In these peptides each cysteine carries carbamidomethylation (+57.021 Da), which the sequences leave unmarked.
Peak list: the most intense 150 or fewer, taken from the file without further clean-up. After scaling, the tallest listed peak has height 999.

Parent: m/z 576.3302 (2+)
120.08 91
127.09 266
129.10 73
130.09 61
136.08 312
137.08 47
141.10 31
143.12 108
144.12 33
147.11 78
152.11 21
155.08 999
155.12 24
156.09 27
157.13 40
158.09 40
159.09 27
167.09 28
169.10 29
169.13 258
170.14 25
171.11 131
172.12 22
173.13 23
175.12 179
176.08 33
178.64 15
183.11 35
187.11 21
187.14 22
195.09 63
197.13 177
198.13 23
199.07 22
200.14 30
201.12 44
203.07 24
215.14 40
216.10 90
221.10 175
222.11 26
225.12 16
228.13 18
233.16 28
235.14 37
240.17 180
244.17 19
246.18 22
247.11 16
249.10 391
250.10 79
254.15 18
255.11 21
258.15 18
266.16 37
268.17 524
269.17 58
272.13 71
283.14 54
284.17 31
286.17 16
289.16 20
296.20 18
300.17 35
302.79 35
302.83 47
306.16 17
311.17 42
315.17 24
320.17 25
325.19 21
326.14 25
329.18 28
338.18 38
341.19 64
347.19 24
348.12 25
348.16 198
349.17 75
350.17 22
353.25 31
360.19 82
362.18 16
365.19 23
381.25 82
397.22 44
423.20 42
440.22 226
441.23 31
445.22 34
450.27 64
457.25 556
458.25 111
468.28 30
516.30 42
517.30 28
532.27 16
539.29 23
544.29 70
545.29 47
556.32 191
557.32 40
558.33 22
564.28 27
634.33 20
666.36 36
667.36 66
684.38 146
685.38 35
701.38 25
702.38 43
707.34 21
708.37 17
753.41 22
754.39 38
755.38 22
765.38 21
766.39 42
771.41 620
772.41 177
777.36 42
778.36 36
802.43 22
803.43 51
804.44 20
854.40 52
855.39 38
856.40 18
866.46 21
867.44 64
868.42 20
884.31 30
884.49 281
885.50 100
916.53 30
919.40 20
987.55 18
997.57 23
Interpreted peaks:
- y1, 175.12
- y2, 289.16
- y4, 457.25
- y5, 556.32
- y6, 684.38
- y7, 771.41
- y8, 884.49
- y9, 997.57
- b2, 155.08
- b3, 268.17
- b4, 381.25
- b5, 468.28
- y1-NH3, 158.09
- y2-NH3, 272.13
- y4-NH3, 440.22
- y5-NH3, 539.29
- y6-NH3, 667.36
- y7-NH3, 754.39
- b5-H2O, 450.27
- a2, 127.09
- a3, 240.17
- a4, 353.25
- int PA-CO, 141.10
- int GI-CO, 143.12
- int PA, 169.10
- int VP-CO, 169.13
- int GI, 171.11
- int LS-CO, 173.13
- int LS-H2O, 183.11
- int VP, 197.13
- int QV-CO, 200.14
- int LS, 201.12
- int SQ, 216.10
- int QV, 228.13
- int PAN, 283.14
- int LSQ-H2O, 311.17
- int SQV, 315.17
- int QVP, 325.19
- int LSQ, 329.18
- int GI-CO 13C, 144.12
- b2 13C, 156.09
- int VP-CO 13C, 170.14
- int GI 13C, 172.12
- int VP 13C, 198.13
- b3 13C, 269.17
- y4-NH3 13C, 441.23
- y4 13C, 458.25
- y5 13C, 557.32
- y5 13C2, 558.33
- y7 13C, 772.41
Shortlist:
* (+26.02)-AGILSQVPANR, probability 0.90
Modified residues: an acetaldehyde adduct on the N-terminus; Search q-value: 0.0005; Stretches of unproven order: A1-G2, P8-A9

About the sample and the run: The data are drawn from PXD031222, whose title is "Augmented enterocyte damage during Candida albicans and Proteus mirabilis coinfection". Organisms in this study: Candida albicans and Proteus mirabilis HI4320. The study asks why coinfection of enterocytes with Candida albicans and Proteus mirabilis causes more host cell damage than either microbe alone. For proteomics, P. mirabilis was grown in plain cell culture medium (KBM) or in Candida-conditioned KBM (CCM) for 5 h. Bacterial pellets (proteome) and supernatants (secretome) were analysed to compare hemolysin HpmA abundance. The sample: strain: HI4320; medium: KBM cell culture medium; treatment: none (unconditioned medium); time: 5 h. Proteolytic enzyme: trypsin. The mass spectrometer used for acquisition was Q Exactive HF.